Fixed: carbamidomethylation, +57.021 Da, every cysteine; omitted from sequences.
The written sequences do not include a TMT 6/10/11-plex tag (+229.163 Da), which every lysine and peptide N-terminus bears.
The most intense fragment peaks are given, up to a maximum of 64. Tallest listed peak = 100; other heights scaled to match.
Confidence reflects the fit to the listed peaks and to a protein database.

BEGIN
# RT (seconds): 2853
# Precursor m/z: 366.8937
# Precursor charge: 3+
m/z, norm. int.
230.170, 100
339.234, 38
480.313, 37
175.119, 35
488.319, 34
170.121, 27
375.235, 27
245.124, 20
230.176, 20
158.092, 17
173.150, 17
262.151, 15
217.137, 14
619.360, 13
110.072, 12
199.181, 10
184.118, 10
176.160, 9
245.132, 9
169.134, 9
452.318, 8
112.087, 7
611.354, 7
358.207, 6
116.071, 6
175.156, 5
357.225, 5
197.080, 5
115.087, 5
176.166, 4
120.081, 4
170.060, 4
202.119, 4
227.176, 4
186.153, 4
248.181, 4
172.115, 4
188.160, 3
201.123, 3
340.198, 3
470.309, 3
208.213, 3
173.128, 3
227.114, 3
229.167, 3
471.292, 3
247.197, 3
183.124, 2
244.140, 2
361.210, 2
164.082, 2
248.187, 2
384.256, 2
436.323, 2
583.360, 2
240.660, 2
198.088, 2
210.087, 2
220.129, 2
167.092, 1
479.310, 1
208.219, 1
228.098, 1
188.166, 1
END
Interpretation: HLMLLSR (99%)
Modifications: only the fixed ones; Formula: C46[13C]4H88N13[15N]O11S; Theoretical neutral mass: 1097.6582 Da; Intensity explained: 72%; Protein match: Replication factor C subunit 1 (RFC1, P35251); Stretches of unproven order: none
Ion assignments:
cleaved tag 230.170
a1 339.234
b2 480.313
y1 175.119
y4 488.319
y3 375.235
y2-NH3 245.124
y1-NH3 158.092
y2 262.151
int LM-CO 217.137
y5 619.360
imm. H 110.072
int LL-CO 199.181
b1++ 184.118
int LM 245.132
a2 452.318
imm. R-NH3 112.087
b3 611.354
y3-NH3 358.207
y3-H2O 357.225
int LL 227.176
int LS 201.123
y4-H2O 470.309
int LS-CO 173.128
y4-NH3 471.292
y2-H2O 244.140
a3 583.360
b2++ 240.660

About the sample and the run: Sample: Homo sapiens. Experimental condition: run type: fraction series; material: cells; fraction: 8. Digest: trypsin. Measured on Q Exactive HF (HCD).